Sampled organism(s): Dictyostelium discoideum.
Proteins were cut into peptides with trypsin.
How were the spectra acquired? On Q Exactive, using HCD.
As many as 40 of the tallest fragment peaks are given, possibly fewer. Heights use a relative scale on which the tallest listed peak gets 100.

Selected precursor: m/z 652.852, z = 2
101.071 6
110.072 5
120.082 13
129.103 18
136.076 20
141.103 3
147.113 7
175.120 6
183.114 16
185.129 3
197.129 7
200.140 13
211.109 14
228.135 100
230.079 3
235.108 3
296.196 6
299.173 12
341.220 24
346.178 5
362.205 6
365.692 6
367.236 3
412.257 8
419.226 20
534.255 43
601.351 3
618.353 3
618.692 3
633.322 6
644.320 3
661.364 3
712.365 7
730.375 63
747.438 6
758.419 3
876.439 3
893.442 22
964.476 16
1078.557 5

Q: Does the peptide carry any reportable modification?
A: Yes, this peptide carries deamidation on N8.

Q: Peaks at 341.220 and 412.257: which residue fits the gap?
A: The residue mass of alanine (A) is 71.037, which matches the gap of 71.037.

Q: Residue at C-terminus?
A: The residue is lysine (K).

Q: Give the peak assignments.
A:
101.071  imm Q
129.103  y1-H2O
136.076  imm Y
147.113  y1
185.129  internal IA
197.129  internal PV
200.140  a2
211.109  b2-NH3
228.135  b2
235.108  internal AY
299.173  internal NIA
341.220  b3
362.205  y3
365.692  y7 2+
412.257  b4
419.226  y4
534.255  y5
633.322  y6
712.365  y7-H2O
730.375  y7
893.442  y8
964.476  y9

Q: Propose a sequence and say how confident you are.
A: LNIAYPVN[Deamidated]GSQK, 0.99

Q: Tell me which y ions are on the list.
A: y1, y3, y4, y5, y6, y7, y8 and y9.

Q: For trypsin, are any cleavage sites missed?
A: No missed sites.

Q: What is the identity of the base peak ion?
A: For m/z 228.135, the assignment is b2: the first 2 residues (LN), charge 1+.

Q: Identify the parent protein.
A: Small ribosomal subunit protein eS6 (rps6, Q54UU3), residues 3 to 14.